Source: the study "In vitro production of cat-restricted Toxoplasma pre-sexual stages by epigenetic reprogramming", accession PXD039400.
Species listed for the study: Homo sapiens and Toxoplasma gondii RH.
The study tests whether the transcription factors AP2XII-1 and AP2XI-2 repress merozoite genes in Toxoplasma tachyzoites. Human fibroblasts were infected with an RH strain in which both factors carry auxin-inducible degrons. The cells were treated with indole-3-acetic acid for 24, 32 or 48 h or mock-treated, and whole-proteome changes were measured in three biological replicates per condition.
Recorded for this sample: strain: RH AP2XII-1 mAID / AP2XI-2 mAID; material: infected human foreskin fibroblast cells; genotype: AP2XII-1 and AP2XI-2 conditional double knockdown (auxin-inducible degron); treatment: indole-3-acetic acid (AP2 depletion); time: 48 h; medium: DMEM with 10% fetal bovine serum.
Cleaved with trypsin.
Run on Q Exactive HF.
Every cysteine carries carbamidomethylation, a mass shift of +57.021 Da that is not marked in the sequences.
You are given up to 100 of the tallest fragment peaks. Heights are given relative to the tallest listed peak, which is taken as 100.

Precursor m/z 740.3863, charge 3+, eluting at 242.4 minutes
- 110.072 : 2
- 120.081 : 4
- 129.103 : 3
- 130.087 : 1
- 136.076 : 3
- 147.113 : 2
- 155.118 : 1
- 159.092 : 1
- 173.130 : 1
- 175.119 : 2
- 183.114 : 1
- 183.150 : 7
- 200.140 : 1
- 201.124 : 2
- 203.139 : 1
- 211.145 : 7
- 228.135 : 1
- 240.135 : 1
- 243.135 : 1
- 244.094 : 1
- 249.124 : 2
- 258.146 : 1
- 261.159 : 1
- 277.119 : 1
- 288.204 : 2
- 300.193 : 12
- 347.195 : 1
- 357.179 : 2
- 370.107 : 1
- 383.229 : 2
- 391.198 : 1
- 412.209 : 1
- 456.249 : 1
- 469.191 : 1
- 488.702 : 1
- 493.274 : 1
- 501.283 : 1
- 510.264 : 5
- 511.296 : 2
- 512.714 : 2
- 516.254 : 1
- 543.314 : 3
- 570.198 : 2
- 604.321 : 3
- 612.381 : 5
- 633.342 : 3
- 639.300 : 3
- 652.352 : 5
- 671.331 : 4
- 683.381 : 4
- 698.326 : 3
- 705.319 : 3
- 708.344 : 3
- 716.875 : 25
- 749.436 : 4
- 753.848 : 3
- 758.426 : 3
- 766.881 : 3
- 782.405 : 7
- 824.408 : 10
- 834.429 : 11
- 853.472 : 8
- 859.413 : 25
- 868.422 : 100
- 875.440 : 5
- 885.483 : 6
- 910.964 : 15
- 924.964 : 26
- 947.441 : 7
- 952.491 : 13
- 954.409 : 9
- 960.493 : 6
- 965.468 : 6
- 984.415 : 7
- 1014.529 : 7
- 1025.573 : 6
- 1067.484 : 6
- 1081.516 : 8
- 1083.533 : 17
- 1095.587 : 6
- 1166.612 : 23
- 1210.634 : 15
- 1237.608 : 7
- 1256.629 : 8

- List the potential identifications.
  (+26.02)-KLDGATAVALEAHEMGDLAPLA - 0.85; or other - 0.15

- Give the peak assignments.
  203.139	y2
300.193	y3
155.118	b1
383.229	b3
511.296	b5
683.381	b7
853.472	b9
1095.587	b11
652.352	b13 2+
716.875	b14 2+
782.405	b15 2+
868.422	b17 2+
924.964	b18 2+
960.493	b19 2+
183.114	b3-H2O 2+
493.274	b5-H2O
859.413	b17-H2O 2+
183.150	int PL-CO
211.145	int PL
243.135	int LE
244.094	int DGA
357.179	int LDGA
110.072	H immonium

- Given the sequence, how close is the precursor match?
  Referenced to the computed m/z of 740.3841, the error is +3.0 ppm.

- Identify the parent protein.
  Actin depolymerizing factor ADF (ADF, O15902, Toxoplasma gondii), residues 97 to 118.

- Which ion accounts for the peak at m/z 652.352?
  The peak at m/z 652.352 is assigned to b13 2+, which represents the first 13 residues (KLDGATAVALEAH), charge 2+.